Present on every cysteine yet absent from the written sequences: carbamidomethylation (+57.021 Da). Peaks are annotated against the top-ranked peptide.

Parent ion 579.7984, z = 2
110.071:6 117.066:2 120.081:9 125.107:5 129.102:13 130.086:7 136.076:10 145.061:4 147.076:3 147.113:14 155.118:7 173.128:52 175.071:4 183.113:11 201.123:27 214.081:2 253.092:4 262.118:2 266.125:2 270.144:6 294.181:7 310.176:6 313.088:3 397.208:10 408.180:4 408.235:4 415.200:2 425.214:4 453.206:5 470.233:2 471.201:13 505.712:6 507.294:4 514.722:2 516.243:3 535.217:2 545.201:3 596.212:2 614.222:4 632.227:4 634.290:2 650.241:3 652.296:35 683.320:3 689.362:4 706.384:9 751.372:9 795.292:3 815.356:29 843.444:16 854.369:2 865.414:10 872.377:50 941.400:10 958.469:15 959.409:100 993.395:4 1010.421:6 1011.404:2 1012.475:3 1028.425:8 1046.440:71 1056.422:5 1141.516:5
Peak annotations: y1 +K (147.11) | y2 +F (294.18) | y4 +VN (507.29) | y6 +QA (706.38) | y7 +H (843.44) | y8 +D (958.47) | b2 +SL (201.12) | b4 +DH (453.21) | b6 +QA (652.30) | b7 +V (751.37) | b8 +N (865.41) | b9 +F (1012.48) | y1-18 (129.10) | y1-17 (130.09) | y6-17 (689.36) | b2-18 (183.11) | b6-18 (634.29) | a2 (173.13) | a4 (425.21) | imm(H) (110.07) | imm(F) (120.08)
Possible peptides:
* SLDHQAVNFK (prob. 0.98)
Precursor mass error: -0.6 ppm
Backbone bonds with an ion: 7 of 9
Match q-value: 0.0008
Precursor neutral mass: 1157.582 Da

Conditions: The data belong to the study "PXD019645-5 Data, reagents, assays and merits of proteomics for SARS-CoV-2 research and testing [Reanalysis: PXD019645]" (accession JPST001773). Peptides were produced with trypsin as the protease. Run on Orbitrap Fusion Lumos.